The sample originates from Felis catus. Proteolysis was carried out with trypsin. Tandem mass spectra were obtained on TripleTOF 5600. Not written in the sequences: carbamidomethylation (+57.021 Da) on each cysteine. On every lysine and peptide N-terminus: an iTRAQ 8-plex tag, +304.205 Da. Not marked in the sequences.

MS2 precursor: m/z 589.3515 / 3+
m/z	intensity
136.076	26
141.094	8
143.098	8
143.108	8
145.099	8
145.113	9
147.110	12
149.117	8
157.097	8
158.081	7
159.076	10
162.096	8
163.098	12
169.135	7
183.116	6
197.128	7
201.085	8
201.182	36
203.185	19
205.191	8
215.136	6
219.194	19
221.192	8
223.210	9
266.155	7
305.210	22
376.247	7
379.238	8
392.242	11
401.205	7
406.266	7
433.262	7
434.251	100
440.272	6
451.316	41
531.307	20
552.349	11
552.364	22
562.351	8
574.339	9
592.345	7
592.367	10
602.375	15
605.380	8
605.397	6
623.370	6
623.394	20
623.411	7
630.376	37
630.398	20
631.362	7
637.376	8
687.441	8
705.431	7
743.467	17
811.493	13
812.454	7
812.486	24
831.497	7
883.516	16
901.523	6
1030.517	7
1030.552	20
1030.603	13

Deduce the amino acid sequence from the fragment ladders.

The neutral mass of the precursor (m/z 589.3515, 3+) is 1765.033 Da.

The y ladder begins at 19.018 (water plus a proton) and is read from the C-terminus:
y1 451.316: +432.298 = K(+304.21)
y2 552.364: +101.048 = T
y3 623.411: +71.047 = A
Interval from the last y ion to the full peptide (MH+): 1142.63 = residues not identified by this step

Take a proton (1.007) as the start and read the b series from the N-terminus:
b1 434.251: +433.244 = E with the terminal +304.21
b2 531.307: +97.056 = P
b3 630.376: +99.069 = V
b4 743.467: +113.091 = L/I
b6 901.523: +158.056 = possibly A + S, or G + T (order not shown)
b7 1030.552: +129.029 = E

Given the precursor mass, the b ion at 1030.552 and the y ion at 623.411 break bonds that are 113.08 apart: L/I

The steps fix EPVL[158.056 Da]ELATK, where a mass stands for residues that they leave open. I and L are not distinguished.

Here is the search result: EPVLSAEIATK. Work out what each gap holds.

Gap 158.056 -> SA (158.069)
Whole peptide: calculated 1765.045 Da, measured 1765.033.

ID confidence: confident
Peak assignments: SA internal at 159.076; PV internal at 197.128; AE internal at 201.085; intact tag at 305.210; a1 at 406.266; y5++ at 433.262; b1 at 434.251; y1 at 451.316; b2 at 531.307; y2 at 552.364; a3 at 602.375; y3-H2O at 605.397; y3 at 623.411; b3 at 630.376; b4 at 743.467; b5-H2O at 812.486; b6-H2O at 883.516; b6 at 901.523; b7 at 1030.552